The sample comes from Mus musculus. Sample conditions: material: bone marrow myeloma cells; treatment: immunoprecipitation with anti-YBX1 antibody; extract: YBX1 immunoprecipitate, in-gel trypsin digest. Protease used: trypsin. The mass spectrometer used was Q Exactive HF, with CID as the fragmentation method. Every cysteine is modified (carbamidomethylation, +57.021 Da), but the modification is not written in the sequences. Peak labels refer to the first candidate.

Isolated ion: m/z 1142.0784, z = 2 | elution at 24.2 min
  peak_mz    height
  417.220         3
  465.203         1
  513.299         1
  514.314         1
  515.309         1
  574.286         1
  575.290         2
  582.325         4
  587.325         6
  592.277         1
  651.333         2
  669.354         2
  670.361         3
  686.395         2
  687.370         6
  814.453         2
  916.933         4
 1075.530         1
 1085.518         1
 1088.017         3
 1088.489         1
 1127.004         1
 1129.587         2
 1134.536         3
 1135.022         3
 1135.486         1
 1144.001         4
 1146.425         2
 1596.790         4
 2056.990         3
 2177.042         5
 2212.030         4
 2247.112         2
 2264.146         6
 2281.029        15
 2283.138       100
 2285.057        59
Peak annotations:
mz,ion
417.220,y3
513.299,b6
582.325,b7-H2O
587.325,y5
669.354,b8-H2O
686.395,y6
687.370,b8
814.453,y7
1085.518,y21++
1134.536,y10-NH3
1596.790,y14
2056.990,y20
2283.138,p
Candidate sequences:
1) LLGSAASSPGYQSSYQVGINQR | high, 90%
Mods: none
Molecular formula: C98H155N29O34
Error: +5.7 ppm
Order not shown by the fragments: G3-A6, P9-Y15, G18-I19, N20-R22